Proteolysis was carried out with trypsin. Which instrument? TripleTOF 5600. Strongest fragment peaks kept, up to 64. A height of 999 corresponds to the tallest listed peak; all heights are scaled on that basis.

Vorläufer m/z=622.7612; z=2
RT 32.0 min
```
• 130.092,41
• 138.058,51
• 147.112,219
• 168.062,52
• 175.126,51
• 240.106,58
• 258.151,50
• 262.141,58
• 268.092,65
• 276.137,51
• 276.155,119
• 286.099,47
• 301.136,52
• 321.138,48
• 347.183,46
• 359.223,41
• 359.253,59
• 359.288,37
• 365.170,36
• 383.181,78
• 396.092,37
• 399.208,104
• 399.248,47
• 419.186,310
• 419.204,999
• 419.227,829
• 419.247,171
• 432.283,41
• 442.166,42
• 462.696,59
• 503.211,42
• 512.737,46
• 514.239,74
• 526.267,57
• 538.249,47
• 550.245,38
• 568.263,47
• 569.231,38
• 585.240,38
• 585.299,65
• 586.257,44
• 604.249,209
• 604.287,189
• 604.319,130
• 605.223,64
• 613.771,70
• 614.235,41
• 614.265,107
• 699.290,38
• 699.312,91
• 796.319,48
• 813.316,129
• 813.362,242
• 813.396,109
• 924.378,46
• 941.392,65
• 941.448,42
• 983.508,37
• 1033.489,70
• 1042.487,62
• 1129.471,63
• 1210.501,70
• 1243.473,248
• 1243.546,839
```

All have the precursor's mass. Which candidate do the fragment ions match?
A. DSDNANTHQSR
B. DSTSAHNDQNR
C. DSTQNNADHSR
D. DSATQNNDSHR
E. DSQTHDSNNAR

Answer C: DSTQNNADHSR.

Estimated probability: 99%
Peak annotations:
813.362  y7
614.265  precursor-NH3^2
399.208  y3
699.312  y6
514.239  y4
613.771  precursor-H2O^2
941.392  y8
1129.471  y10
1042.487  y9
462.696  y8-NH3^2
262.141  y2
175.126  y1
796.319  y7-NH3
568.263  y5-NH3
286.099  b3-H2O
512.737  y9-H2O^2
924.378  y8-NH3